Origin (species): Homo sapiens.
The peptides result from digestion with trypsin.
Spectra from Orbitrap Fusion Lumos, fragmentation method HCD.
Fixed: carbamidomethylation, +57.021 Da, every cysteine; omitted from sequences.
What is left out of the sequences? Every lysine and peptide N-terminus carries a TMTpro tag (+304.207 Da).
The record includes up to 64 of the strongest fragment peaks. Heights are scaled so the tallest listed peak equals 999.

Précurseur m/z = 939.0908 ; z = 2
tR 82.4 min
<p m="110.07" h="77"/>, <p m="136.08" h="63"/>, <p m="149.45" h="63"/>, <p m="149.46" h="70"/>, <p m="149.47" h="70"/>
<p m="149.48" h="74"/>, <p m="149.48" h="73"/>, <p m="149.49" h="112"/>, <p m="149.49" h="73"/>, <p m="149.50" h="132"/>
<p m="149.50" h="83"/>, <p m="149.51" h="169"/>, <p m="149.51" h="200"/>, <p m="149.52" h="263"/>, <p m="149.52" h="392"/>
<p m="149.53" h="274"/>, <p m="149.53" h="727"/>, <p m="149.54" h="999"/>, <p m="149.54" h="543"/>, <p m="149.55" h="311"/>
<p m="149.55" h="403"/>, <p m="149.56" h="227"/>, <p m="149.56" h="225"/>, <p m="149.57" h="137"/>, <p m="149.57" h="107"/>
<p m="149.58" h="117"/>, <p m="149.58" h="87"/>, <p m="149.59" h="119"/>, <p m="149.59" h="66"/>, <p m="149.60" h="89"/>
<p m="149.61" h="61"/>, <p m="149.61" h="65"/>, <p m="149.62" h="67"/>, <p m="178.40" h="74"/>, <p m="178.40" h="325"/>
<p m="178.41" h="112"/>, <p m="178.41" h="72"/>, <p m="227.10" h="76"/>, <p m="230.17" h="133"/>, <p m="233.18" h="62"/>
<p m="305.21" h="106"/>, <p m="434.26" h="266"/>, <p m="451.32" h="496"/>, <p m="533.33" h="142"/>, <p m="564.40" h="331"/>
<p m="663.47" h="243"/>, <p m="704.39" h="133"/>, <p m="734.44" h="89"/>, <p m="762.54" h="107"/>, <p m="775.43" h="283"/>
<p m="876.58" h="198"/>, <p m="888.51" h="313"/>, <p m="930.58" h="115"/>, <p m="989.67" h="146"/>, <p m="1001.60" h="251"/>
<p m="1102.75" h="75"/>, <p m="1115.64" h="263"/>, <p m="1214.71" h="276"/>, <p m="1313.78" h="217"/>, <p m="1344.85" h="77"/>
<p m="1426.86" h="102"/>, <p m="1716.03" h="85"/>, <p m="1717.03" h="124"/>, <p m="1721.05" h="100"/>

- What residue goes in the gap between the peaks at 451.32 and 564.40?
  The gap is 113.08, which matches leucine or isoleucine (L/I), residue mass 113.08.

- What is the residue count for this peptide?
  12 residues long.

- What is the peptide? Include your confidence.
  EVGNALLNVVLK 99%

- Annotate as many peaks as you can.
  451.32 → y1
564.40 → y2
663.47 → y3
762.54 → y4
876.58 → y5
989.67 → y6
1102.75 → y7
1344.85 → y10
434.26 → b1
533.33 → b2
704.39 → b4
775.43 → b5
888.51 → b6
1001.60 → b7
1115.64 → b8
1214.71 → b9
1313.78 → b10
1426.86 → b11
930.58 → p-NH3++
305.21 → cleaved tag

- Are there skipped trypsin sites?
  Missed sites: 0.

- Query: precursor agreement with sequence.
  The m/z calculates to 939.0894, so the error is +1.5 ppm.

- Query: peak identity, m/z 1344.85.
  It is y10 at m/z 1344.85: the last 10 residues (GNALLNVVLK), charge 1+.

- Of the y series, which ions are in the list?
  y1, y2, y3, y4, y5, y6, y7 and y10.